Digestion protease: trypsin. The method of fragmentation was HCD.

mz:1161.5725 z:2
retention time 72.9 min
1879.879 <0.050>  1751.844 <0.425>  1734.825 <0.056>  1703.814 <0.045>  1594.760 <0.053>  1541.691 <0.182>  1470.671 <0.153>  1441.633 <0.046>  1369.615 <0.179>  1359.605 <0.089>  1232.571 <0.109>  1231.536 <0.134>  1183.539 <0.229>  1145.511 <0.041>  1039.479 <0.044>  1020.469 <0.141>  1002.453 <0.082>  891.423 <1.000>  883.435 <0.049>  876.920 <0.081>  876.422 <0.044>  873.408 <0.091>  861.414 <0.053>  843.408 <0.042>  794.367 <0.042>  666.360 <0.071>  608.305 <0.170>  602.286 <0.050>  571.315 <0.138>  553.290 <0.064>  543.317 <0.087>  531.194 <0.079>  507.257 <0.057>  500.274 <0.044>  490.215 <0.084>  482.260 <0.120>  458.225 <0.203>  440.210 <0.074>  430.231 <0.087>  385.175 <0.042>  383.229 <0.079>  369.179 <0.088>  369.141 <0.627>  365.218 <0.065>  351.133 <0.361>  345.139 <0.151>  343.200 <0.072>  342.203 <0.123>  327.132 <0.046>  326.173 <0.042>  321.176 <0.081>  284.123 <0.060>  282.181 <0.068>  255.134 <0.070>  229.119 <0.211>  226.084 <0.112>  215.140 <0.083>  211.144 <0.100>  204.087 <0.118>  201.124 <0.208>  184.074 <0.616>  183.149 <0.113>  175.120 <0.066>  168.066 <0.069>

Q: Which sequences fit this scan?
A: DIITGAPIATWYEPGETWSSK 99%

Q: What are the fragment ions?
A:
- 321.176: y3
- 507.257: y4
- 608.305: y5
- 794.367: y7
- 891.423: y8
- 1020.469: y9
- 1183.539: y10
- 1369.615: y11
- 1470.671: y12
- 1541.691: y13
- 1751.844: y15
- 876.422: y15^2
- 1879.879: y17
- 229.119: b2
- 342.203: b3
- 500.274: b5
- 571.315: b6
- 873.408: y8-H2O
- 1002.453: y9-H2O
- 1734.825: y15-NH3
- 482.260: b5-H2O
- 553.290: b6-H2O
- 201.124: a2
- 543.317: a6
- 183.149: int(PI-CO)
- 211.144: int(PI)
- 215.140: int(IT)
- 282.181: int(API)
- 284.123: int(EPG)
- 343.200: int(ITGA)
- 383.229: int(PIAT)
- 385.175: int(PGET)
- 876.920: y15^2 M+1

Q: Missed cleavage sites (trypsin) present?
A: No missed cleavages.